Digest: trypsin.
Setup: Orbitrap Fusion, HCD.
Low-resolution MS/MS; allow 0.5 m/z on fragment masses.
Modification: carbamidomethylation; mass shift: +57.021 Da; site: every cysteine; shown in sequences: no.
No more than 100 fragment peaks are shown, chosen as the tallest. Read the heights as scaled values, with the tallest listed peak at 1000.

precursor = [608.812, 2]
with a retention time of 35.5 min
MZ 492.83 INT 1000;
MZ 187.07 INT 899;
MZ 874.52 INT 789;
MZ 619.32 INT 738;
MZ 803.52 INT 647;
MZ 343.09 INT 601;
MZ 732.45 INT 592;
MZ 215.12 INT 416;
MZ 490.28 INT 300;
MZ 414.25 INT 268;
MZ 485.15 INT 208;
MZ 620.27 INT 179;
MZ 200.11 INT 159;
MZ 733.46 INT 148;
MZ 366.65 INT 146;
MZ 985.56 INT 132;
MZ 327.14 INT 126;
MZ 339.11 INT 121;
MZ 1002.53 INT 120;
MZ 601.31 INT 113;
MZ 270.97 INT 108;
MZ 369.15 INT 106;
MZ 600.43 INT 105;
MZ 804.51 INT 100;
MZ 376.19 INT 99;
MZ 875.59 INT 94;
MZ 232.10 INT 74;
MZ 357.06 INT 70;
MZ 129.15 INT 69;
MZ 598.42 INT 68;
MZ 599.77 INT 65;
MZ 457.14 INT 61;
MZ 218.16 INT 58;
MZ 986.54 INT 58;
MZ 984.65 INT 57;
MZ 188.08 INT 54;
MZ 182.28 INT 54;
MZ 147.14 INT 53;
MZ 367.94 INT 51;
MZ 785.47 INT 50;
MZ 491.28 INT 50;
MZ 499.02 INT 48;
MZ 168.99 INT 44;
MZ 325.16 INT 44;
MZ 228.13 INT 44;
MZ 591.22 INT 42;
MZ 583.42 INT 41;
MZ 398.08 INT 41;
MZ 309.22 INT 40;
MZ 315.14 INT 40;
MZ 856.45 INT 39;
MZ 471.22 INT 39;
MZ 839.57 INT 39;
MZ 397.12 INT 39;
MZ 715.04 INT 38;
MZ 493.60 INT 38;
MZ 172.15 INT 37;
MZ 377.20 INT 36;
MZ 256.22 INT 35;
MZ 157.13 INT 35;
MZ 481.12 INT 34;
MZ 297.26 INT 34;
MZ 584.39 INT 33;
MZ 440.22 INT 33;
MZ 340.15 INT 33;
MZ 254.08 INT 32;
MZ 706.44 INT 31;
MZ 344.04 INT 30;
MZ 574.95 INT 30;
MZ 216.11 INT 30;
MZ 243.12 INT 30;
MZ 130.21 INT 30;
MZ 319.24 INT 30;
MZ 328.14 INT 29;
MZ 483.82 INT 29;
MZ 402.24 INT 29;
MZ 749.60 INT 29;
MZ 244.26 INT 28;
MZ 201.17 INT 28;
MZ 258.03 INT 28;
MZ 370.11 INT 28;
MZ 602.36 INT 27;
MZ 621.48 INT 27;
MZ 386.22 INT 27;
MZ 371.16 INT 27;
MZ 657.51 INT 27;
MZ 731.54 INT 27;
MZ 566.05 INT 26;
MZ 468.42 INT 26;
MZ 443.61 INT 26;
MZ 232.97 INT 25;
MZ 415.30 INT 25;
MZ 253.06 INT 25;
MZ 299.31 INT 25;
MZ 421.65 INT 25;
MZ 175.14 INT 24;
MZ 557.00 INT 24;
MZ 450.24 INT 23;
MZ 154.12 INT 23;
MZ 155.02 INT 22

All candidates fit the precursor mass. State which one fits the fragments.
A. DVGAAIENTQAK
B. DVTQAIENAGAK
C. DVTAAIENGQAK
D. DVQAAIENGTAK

DVQAAIENGTAK, labeled D. Match counts for b and y ions: 9 for A, 4 for B, 5 for C and 17 for D.

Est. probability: 99%
Fragment annotation: 129.15 [y1-H2O] | 147.14 [y1] | 187.07 [a2] | 200.11 [y2-H2O] | 215.12 [b2] | 218.16 [y2] | 315.14 [a3] | 319.24 [y3] | 325.16 [b3-H2O] | 343.09 [b3] | 366.65 [y7++] | 376.19 [y4] | 377.20 [y4 M+1] | 386.22 [a4] | 397.12 [b4-NH3] | 414.25 [b4] | 415.30 [b4 M+1] | 485.15 [b5] | 490.28 [y5] | 491.28 [y5 M+1] | 492.83 [y10-H2O++] | 598.42 [b6] | 601.31 [y6-H2O] | 619.32 [y6] | 620.27 [y6 M+1] | 732.45 [y7] | 733.46 [y7 M+1] | 785.47 [y8-H2O] | 803.52 [y8] | 804.51 [y8 M+1] | 856.45 [y9-H2O] | 874.52 [y9] | 875.59 [y9 M+1] | 985.56 [y10-NH3] | 986.54 [y10-NH3 M+1] | 1002.53 [y10]